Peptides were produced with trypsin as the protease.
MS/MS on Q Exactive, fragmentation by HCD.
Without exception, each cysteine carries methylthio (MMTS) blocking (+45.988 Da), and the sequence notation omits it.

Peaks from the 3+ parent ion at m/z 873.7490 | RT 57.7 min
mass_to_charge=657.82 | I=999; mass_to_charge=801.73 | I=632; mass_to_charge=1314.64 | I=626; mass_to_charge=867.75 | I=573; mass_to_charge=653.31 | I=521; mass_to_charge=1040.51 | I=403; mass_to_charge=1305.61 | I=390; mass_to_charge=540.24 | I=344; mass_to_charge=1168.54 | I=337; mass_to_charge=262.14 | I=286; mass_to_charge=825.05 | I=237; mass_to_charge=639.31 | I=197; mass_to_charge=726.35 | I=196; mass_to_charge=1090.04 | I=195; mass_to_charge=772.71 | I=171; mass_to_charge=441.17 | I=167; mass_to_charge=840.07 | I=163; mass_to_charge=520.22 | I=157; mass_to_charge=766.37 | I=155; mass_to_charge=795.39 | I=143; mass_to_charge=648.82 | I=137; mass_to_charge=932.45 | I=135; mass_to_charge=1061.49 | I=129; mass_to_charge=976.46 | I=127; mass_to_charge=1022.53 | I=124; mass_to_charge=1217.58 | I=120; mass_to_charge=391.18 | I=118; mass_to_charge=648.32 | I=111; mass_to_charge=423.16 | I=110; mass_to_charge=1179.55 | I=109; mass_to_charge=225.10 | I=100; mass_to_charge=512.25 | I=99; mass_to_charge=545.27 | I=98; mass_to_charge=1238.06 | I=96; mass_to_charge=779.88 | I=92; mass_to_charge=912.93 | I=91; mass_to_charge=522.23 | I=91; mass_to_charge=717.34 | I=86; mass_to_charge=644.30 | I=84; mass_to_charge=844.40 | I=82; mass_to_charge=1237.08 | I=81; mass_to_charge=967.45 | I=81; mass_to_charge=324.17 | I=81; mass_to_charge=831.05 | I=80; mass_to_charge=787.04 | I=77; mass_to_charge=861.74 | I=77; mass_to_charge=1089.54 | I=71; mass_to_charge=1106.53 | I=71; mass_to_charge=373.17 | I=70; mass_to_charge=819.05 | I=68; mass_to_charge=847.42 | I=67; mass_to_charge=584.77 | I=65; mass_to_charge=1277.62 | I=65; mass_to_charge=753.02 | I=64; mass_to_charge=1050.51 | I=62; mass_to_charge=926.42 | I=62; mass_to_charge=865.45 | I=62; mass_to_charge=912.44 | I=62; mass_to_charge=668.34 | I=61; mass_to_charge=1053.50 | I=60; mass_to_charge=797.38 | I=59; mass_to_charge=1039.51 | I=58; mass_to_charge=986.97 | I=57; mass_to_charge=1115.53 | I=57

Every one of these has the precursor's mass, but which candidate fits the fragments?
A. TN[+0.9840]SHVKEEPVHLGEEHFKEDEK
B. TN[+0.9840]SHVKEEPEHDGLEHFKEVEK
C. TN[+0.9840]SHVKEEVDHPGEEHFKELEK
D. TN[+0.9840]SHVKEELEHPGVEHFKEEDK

TN[+0.9840]SHVKEELEHPGVEHFKEEDK, labeled D. Count the b and y ions that match: 21 for A, 11 for B, 10 for C and 30 for D.

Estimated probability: 95%
Peak identities: 657.82 (y11++), 801.73 (y20+++), 1314.64 (y11), 867.75 (precursor-H2O+++), 653.31 (b11++), 1040.51 (y17++), 1305.61 (b11), 540.24 (b5), 1168.54 (b10), 262.14 (y2), 726.35 (y12++), 1090.04 (y18++), 772.71 (y19+++), 441.17 (b4), 840.07 (y21+++), 520.22 (y4), 795.39 (y6), 648.82 (y11-H2O++), 932.45 (y7), 1061.49 (y8), 976.46 (y16++), 1217.58 (y10), 391.18 (y3), 648.32 (y5), 423.16 (b4-H2O), 1179.55 (b20++), 225.10 (int SH), 512.25 (a5), 779.88 (b14++), 912.93 (b16++), 522.23 (b5-H2O), 717.34 (y12-H2O++), 644.30 (b11-H2O++), 844.40 (b15++), 1237.08 (b21++), 967.45 (y16-H2O++), 324.17 (int SHV), 373.17 (y3-H2O), 847.42 (y14++), 1050.51 (b18++), 926.42 (b8), 668.34 (b6), 797.38 (b7), 1039.51 (b9)